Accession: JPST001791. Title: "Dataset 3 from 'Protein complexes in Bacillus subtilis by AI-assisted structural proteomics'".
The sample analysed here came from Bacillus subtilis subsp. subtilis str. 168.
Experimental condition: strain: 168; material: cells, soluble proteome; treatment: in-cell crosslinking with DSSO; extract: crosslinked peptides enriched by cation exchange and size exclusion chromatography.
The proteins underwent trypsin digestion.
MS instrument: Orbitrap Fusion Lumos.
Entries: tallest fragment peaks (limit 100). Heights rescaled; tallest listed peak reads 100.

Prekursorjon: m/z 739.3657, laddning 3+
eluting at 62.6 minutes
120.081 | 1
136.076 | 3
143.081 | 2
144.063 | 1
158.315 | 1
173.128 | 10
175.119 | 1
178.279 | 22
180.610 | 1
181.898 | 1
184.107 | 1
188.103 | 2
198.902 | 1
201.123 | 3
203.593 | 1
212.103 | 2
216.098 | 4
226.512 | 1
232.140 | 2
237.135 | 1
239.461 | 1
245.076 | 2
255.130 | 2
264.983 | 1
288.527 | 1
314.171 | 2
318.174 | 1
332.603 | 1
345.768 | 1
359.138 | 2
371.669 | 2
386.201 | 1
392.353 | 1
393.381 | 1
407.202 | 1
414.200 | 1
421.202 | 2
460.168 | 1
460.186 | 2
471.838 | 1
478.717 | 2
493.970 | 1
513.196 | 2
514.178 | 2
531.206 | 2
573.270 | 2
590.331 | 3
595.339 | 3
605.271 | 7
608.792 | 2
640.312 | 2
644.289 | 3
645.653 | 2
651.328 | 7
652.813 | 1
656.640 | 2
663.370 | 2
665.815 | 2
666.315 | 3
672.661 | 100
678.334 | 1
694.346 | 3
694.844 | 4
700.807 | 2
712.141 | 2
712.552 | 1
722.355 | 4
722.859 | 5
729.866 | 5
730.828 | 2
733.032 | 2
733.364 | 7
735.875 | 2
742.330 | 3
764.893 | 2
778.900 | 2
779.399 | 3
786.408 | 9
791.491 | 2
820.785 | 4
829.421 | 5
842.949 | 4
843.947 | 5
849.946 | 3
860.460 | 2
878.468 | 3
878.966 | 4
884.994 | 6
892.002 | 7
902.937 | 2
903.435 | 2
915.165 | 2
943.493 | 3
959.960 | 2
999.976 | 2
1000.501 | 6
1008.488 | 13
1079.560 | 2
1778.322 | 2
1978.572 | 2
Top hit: SIPNM[Oxidation]TILNLFDVHPM[Oxidation]EGR
Est. probability: 99%
Other candidates: none close
Theoretical neutral mass: 2215.0766 Da; Backbone bonds with an ion: 14 of 18; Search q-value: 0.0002; Protein's organism: Bacillus subtilis; Neutral mass: 2215.075 Da
Identified fragments:
  175.12 y1
  232.14 y2
  605.27 y5
  742.33 y6
  371.67 y6^2
  421.20 y7^2
  478.72 y8^2
  608.79 y10^2
  665.82 y11^2
  722.36 y12^2
  778.90 y13^2
  829.42 y14^2
  902.94 y15^2
  959.96 y16^2
  640.31 y16^3
  1008.49 y17^2
  672.66 y17^3
  201.12 b2
  678.33 y6-CH4SO
  999.98 y17-NH3^2
  173.13 a2
  733.36 prec-H2O^3
  359.14 PNM[Oxidation] internal
  460.19 PNM[Oxidation]T internal
  573.27 PNM[Oxidation]TI internal
  120.08 imm F
  722.86 y12^2 isotope
  779.40 y13^2 isotope
  903.44 y15^2 isotope